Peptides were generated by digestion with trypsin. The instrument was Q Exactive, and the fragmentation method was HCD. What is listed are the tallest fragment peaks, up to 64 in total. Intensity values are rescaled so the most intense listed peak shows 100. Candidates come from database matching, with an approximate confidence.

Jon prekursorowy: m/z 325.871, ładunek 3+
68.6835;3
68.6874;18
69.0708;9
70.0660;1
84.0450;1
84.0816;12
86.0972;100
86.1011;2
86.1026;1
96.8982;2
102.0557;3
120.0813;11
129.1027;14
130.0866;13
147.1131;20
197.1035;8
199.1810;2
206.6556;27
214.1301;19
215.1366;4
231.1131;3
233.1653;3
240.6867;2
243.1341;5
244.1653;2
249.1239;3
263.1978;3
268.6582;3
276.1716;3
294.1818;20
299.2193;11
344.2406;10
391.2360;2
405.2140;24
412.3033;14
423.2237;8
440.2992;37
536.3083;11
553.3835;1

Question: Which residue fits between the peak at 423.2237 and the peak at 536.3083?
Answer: Subtraction gives 113.0846, which matches the residue mass of leucine or isoleucine (L/I) (113.0841).

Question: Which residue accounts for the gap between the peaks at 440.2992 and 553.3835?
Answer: With a residue mass of 113.0841, leucine or isoleucine (L/I) matches the gap of 113.0843.

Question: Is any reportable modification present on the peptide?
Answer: No, none to report.

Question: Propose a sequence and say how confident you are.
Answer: GRLIIEFK - 0.99

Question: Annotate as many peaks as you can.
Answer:
imm E-H2O: 84.0450
imm K-NH3: 84.0816
imm L/I: 86.0972
imm E: 102.0557
imm F: 120.0813
y1-H2O: 129.1027
y1-NH3: 130.0866
y1: 147.1131
b2-NH3: 197.1035
b2: 214.1301
int. IE: 243.1341
y4++: 268.6582
y2-H2O: 276.1716
y2: 294.1818
a3: 299.2193
y3-H2O: 405.2140
a4: 412.3033
y3: 423.2237
b4: 440.2992
y4: 536.3083
b5: 553.3835

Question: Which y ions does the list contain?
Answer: y1, y2, y3 and y4.